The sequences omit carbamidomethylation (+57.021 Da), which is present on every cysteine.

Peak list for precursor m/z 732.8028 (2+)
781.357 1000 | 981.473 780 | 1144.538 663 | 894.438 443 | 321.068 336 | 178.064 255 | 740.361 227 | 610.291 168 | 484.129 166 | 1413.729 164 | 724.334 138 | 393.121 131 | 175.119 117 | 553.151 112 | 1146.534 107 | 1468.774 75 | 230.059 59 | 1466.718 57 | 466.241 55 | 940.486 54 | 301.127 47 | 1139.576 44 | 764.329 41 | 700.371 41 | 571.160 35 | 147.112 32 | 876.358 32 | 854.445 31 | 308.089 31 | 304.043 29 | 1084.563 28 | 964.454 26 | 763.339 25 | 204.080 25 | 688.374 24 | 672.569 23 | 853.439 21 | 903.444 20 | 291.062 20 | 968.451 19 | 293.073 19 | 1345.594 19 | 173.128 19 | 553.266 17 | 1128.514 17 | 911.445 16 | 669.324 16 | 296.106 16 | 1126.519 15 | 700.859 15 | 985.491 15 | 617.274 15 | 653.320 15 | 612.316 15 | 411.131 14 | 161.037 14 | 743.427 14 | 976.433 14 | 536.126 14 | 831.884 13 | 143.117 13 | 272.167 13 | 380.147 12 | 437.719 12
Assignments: {"175.119": "y1", "293.073": "a2", "321.068": "b2", "393.121": "internal CYS-H2O", "411.131": "internal CYS", "466.241": "y4", "484.129": "b3", "553.151": "b4-H2O", "553.266": "y5", "571.160": "b4", "610.291": "y6", "724.334": "y7", "763.339": "y8-H2O", "764.329": "y8-NH3", "781.357": "y8", "894.438": "y9", "964.454": "y10-NH3", "981.473": "y10", "1126.519": "y11-H2O", "1144.538": "y11"}
Top candidate: CCYSLGNGSSGFR, 0.99
PTMs: only the fixed ones
Molecular formula: C59H89N19O21S2
Precursor mass error: -0.8 ppm
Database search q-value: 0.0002
Protein's organism: Homo sapiens
Observed mass: 1463.591 Da

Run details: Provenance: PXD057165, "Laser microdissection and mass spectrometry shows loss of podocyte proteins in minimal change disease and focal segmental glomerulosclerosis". The biological source of the sample is Homo sapiens. Experimental condition: material: kidney glomeruli (laser-microdissected, FFPE biopsy); clinical group: primary focal segmental glomerulosclerosis. Protein digestion was performed with trypsin. Acquisition was done on Q Exactive.